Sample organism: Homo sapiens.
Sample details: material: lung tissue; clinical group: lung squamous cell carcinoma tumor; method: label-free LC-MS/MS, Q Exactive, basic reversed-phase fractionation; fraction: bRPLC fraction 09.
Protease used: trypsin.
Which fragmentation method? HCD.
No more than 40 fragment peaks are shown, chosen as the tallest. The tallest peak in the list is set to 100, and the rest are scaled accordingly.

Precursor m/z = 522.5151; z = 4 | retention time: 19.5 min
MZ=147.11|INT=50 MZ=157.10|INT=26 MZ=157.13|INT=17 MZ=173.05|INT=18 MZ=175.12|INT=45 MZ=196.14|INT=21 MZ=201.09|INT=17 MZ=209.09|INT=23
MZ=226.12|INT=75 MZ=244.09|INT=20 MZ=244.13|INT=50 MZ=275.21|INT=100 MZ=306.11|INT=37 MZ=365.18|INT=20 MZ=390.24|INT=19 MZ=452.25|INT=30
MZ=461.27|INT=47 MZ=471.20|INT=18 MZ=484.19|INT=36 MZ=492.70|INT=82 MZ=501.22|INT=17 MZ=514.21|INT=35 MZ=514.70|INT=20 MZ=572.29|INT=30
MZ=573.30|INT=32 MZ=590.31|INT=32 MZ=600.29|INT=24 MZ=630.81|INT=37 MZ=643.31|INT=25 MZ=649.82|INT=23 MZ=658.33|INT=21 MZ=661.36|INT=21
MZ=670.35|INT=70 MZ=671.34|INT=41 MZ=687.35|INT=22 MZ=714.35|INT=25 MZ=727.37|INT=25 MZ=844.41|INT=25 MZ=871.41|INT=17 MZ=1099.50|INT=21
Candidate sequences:
  (carb)-LDKENALDRAEQAEADKK - 50%
  (carb)-LDKENAIDRAEQAEADKK - 50%
Peaks accounted for (top candidate):
MZ=147.11|INT=50[y1] MZ=157.10|INT=26[b1] MZ=157.13|INT=17[?] MZ=173.05|INT=18[?] MZ=175.12|INT=45[?] MZ=196.14|INT=21[?] MZ=201.09|INT=17[int AE] MZ=209.09|INT=23[?]
MZ=226.12|INT=75[?] MZ=244.09|INT=20[int EN] MZ=244.13|INT=50[a2] MZ=275.21|INT=100[y2] MZ=306.11|INT=37[?] MZ=365.18|INT=20[?] MZ=390.24|INT=19[y3] MZ=452.25|INT=30[?]
MZ=461.27|INT=47[y4] MZ=471.20|INT=18[?] MZ=484.19|INT=36[?] MZ=492.70|INT=82[?] MZ=501.22|INT=17[?] MZ=514.21|INT=35[?] MZ=514.70|INT=20[?] MZ=572.29|INT=30[?]
MZ=573.30|INT=32[y10^2] MZ=590.31|INT=32[y5] MZ=600.29|INT=24[?] MZ=630.81|INT=37[y11^2] MZ=643.31|INT=25[b5] MZ=649.82|INT=23[b11^2] MZ=658.33|INT=21[?] MZ=661.36|INT=21[y6]
MZ=670.35|INT=70[?] MZ=671.34|INT=41[?] MZ=687.35|INT=22[y12^2] MZ=714.35|INT=25[b6] MZ=727.37|INT=25[?] MZ=844.41|INT=25[y15^2] MZ=871.41|INT=17[?] MZ=1099.50|INT=21[?]